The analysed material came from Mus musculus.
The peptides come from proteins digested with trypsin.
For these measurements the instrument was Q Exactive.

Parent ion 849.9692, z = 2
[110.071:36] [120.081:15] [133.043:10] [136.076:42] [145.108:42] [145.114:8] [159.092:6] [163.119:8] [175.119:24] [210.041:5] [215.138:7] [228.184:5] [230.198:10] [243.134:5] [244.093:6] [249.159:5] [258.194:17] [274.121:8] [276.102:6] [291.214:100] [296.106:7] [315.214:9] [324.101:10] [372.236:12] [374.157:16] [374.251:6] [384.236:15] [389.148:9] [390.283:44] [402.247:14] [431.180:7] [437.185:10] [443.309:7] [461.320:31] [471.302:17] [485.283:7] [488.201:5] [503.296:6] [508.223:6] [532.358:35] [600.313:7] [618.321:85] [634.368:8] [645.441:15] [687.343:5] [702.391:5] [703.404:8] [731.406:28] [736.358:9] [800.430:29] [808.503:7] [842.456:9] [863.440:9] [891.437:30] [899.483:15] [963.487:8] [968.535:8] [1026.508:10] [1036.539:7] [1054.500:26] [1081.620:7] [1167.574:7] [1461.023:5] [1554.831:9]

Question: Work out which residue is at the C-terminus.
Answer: Lysine, K.

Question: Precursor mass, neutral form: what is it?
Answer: (m/z − 1.00728) × 2 = 1697.924 Da.

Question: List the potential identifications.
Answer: [+144.1021]-LGSTDLC[+57.0215]YIAAVK[+144.1021] (99%)

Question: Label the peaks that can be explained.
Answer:
mz,ion
133.04,immonium C(cam)
136.08,immonium Y
145.11,whole tag
230.20,a1
258.19,b1
274.12,internal LC[+57.0215]
291.21,y1
296.11,internal C[+57.0215]Y-CO
315.21,b2
324.10,internal C[+57.0215]Y
374.25,a3
384.24,b3-H2O
389.15,internal DLC[+57.0215]
390.28,y2
402.25,b3
437.19,internal LC[+57.0215]Y
443.31,y3-H2O
461.32,y3
485.28,b4-H2O
503.30,b4
508.22,internal C[+57.0215]YIA
532.36,y4
600.31,b5-H2O
618.32,b5
645.44,y5
731.41,b6
808.50,y6
863.44,a7
891.44,b7
968.54,y7
1026.51,a8
1054.50,b8
1081.62,y8
1167.57,b9

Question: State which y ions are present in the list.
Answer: y1, y2, y3, y4, y5, y6, y7 and y8.

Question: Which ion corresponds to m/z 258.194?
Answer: The m/z 258.194 peak is b1, meaning the first residue (L), charge 1+.

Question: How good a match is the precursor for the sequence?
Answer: The expected m/z is 849.9706, making the error -1.6 ppm.

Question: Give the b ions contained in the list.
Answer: b1, b2, b3, b4, b5, b6, b7, b8 and b9.